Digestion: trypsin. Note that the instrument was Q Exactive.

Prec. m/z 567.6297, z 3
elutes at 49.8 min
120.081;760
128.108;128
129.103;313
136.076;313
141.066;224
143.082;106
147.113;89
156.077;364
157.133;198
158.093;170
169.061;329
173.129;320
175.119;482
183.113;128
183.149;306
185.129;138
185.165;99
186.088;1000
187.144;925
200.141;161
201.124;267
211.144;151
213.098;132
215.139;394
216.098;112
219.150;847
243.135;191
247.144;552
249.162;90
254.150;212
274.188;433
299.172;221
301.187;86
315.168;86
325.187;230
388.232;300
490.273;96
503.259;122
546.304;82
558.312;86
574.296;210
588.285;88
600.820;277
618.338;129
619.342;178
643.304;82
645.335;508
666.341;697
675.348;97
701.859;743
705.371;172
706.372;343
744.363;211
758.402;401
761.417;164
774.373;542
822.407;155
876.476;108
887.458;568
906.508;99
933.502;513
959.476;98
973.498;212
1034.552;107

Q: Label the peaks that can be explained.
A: {"175.119": "y1", "274.188": "y2", "761.417": "y7", "973.498": "y9", "600.820": "y11 2+", "666.341": "y12 2+", "701.859": "y13 2+", "758.402": "y14 2+", "186.088": "b2", "299.172": "b3", "169.061": "b2-NH3", "158.093": "a2"}

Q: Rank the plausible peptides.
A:
#1 ANLAMARPDLSASEVR [0.99]